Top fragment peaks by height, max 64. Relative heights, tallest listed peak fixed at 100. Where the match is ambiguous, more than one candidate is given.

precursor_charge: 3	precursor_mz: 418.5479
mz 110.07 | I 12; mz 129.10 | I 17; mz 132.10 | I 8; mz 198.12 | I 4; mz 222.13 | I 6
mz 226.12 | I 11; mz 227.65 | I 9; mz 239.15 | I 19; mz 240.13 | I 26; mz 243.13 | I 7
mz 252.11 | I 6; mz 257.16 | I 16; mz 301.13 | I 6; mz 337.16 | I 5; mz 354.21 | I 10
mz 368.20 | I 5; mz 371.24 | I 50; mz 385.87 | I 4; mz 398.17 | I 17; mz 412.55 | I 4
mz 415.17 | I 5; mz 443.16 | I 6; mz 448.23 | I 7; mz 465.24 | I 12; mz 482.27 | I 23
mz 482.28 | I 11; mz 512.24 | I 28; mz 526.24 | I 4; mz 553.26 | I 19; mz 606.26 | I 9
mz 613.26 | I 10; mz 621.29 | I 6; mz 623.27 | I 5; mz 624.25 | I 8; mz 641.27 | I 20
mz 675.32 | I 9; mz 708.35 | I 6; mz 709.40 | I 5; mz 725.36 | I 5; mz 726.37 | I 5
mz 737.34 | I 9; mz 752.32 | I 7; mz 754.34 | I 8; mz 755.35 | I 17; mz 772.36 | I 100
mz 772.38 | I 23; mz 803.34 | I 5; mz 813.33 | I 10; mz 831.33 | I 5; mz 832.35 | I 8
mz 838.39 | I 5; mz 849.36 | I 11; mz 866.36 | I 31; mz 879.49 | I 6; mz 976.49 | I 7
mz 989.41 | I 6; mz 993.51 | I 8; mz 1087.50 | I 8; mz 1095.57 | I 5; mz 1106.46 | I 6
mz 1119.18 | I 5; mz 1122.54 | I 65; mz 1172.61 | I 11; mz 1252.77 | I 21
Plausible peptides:
1. KQPQPYHNEL (0.99)
Theoretical neutral mass: 1252.6200 Da
Share of listed intensity explained: 47%
Cleavages seen: 6 of 9
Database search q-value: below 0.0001
Protein: Carboxylesterase 1F (Ces1f, Q91WU0)
Residues: 552-561
Protein's organism: Mus musculus
Measured neutral mass: 1252.622 Da
Order not shown by the fragments: K1-Q2, Y6-N8
Annotated peaks:
mz 110.07 | I 12 | assignment imm H; mz 129.10 | I 17 | assignment ?; mz 132.10 | I 8 | assignment ?; mz 198.12 | I 4 | assignment ?; mz 222.13 | I 6 | assignment ?
mz 226.12 | I 11 | assignment ?; mz 227.65 | I 9 | assignment ?; mz 239.15 | I 19 | assignment b2-18; mz 240.13 | I 26 | assignment b2-17; mz 243.13 | I 7 | assignment y2-18
mz 252.11 | I 6 | assignment internal-HN; mz 257.16 | I 16 | assignment b2; mz 301.13 | I 6 | assignment ?; mz 337.16 | I 5 | assignment ?; mz 354.21 | I 10 | assignment b3
mz 368.20 | I 5 | assignment ?; mz 371.24 | I 50 | assignment ?; mz 385.87 | I 4 | assignment ?; mz 398.17 | I 17 | assignment ?; mz 412.55 | I 4 | assignment ?
mz 415.17 | I 5 | assignment internal-YHN; mz 443.16 | I 6 | assignment ?; mz 448.23 | I 7 | assignment ?; mz 465.24 | I 12 | assignment b4-17; mz 482.27 | I 23 | assignment b4
mz 482.28 | I 11 | assignment ?; mz 512.24 | I 28 | assignment ?; mz 526.24 | I 4 | assignment ?; mz 553.26 | I 19 | assignment b9-17^2+; mz 606.26 | I 9 | assignment ?
mz 613.26 | I 10 | assignment ?; mz 621.29 | I 6 | assignment ?; mz 623.27 | I 5 | assignment ?; mz 624.25 | I 8 | assignment ?; mz 641.27 | I 20 | assignment internal-PYHNE
mz 675.32 | I 9 | assignment y5; mz 708.35 | I 6 | assignment ?; mz 709.40 | I 5 | assignment ?; mz 725.36 | I 5 | assignment b6-17; mz 726.37 | I 5 | assignment ?
mz 737.34 | I 9 | assignment internal-PQPYHN; mz 752.32 | I 7 | assignment ?; mz 754.34 | I 8 | assignment y6-18; mz 755.35 | I 17 | assignment y6-17; mz 772.36 | I 100 | assignment y6
mz 772.38 | I 23 | assignment ?; mz 803.34 | I 5 | assignment ?; mz 813.33 | I 10 | assignment ?; mz 831.33 | I 5 | assignment ?; mz 832.35 | I 8 | assignment ?
mz 838.39 | I 5 | assignment ?; mz 849.36 | I 11 | assignment ?; mz 866.36 | I 31 | assignment ?; mz 879.49 | I 6 | assignment ?; mz 976.49 | I 7 | assignment ?
mz 989.41 | I 6 | assignment ?; mz 993.51 | I 8 | assignment b8; mz 1087.50 | I 8 | assignment ?; mz 1095.57 | I 5 | assignment ?; mz 1106.46 | I 6 | assignment ?
mz 1119.18 | I 5 | assignment ?; mz 1122.54 | I 65 | assignment b9; mz 1172.61 | I 11 | assignment ?; mz 1252.77 | I 21 | assignment ?

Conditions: This one is from Mus musculus. Digestion of the proteins employed trypsin. Instrument | TripleTOF 5600.